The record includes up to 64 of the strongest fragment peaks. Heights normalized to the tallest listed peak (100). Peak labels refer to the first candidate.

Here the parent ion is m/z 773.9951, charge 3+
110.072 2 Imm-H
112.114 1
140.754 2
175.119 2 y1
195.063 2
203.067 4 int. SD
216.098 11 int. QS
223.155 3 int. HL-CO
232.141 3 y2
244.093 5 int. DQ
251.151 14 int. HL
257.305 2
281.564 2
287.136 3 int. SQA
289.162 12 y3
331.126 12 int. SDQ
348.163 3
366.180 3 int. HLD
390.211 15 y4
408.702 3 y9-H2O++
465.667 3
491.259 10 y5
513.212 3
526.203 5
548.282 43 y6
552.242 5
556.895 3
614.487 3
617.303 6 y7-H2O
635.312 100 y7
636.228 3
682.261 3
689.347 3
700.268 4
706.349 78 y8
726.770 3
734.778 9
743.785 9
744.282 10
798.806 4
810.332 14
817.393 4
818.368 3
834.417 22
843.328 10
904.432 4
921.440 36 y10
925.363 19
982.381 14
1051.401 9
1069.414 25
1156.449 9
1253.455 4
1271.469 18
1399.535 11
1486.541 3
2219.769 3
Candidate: KHLDGEEDGSSDQSQASGTTGGR at M+1, probability 0.60 / KHLDGEEDGSSDQ[Deamidated]SQASGTTGGR, probability 0.30
A deamidated peptide is hard to tell from a heavier isotope of the unmodified one.
Source protein: Melanoma-associated antigen D2 (MAGED2, Q9UNF1)
Location: 181-203
Species: Homo sapiens

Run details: Source organism: Homo sapiens. The experiment used HCD for fragmentation.